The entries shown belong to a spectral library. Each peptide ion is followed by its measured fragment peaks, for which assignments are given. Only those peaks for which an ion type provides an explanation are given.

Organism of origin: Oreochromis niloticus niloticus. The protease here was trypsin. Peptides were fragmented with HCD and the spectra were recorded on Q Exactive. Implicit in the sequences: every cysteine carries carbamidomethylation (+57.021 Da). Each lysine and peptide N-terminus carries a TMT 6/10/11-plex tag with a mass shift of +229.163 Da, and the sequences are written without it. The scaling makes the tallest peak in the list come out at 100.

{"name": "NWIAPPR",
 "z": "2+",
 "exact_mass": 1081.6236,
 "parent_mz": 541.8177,
 "mz": [112.087, 158.092, 159.091, 175.119, 230.170, 255.145, 272.172, 316.218, 344.213, 352.198, 369.224, 423.235, 440.262, 502.297, 530.292, 533.304, 553.346, 615.380, 643.376, 714.414, 739.426],
 "ab": [8, 8, 7, 32, 100, 16, 6, 5, 19, 33, 11, 4, 9, 8, 23, 4, 6, 4, 19, 27, 7],
 "assignment": ["imm. R-NH3", "y1-NH3", "imm. W", "y1", "cleaved tag", "y2-NH3", "y2", "a1", "b1", "y3-NH3", "y3", "y4-NH3", "y4", "a2", "b2", "prec-NH3^2", "y5", "a3", "b3", "b4", "y6"]}
Match probability: 99%

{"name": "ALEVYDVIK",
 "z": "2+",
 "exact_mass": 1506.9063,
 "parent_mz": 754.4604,
 "mz": [102.055, 136.076, 230.170, 273.212, 301.207, 376.276, 386.299, 414.292, 489.360, 515.344, 543.334, 588.428, 642.403, 703.456, 805.472, 866.517, 920.490, 965.585, 1019.561, 1132.656],
 "ab": [5, 26, 100, 10, 18, 52, 5, 8, 19, 4, 27, 16, 10, 5, 4, 8, 15, 5, 11, 4],
 "assignment": ["imm. E", "imm. Y", "cleaved tag", "a1", "b1", "y1", "a2", "b2", "y2", "a3", "b3", "y3", "b4", "y4", "b5", "y5", "b6", "y6", "b7", "b8"]}
Match probability: 99%

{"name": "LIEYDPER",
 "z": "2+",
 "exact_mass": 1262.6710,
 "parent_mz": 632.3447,
 "mz": [102.056, 112.087, 136.076, 157.109, 158.093, 175.119, 199.108, 227.103, 230.171, 243.135, 287.136, 304.162, 315.260, 343.255, 383.205, 384.189, 401.215, 428.345, 456.339, 499.216, 557.387, 585.383, 679.308, 720.451, 748.447, 808.351, 863.474, 921.434, 1089.568],
 "ab": [2, 4, 4, 1, 5, 51, 4, 7, 27, 1, 3, 1, 9, 20, 4, 11, 100, 2, 9, 1, 2, 13, 2, 1, 4, 1, 44, 3, 1],
 "assignment": ["imm. E", "imm. R-NH3", "imm. Y", "y1-H2O", "y1-NH3", "y1", "internal-PE-CO", "internal-PE", "cleaved tag", "internal-IE", "y2-NH3", "y2", "a1", "b1", "y3-H2O", "y3-NH3", "y3", "a2", "b2", "y4-NH3", "a3", "b3", "y5", "a4", "b4", "y6", "b5", "y7", "b7"]}
Match probability: 99%

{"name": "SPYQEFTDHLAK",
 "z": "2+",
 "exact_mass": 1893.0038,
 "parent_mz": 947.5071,
 "mz": [110.071, 230.170, 289.207, 317.202, 376.275, 447.313, 560.397, 577.318, 697.455, 705.376, 789.410, 812.482, 834.419, 913.531, 939.000, 1197.561, 1334.624, 1577.815],
 "ab": [11, 100, 14, 27, 80, 23, 11, 5, 25, 6, 8, 4, 9, 5, 5, 14, 6, 6],
 "assignment": ["imm. H", "cleaved tag", "a1", "b1", "y1", "y2", "y3", "b3", "y4", "b4", "y11^2", "y5", "b5", "y6", "prec-NH3^2", "b8", "b9", "y11"]}
Match probability: 99%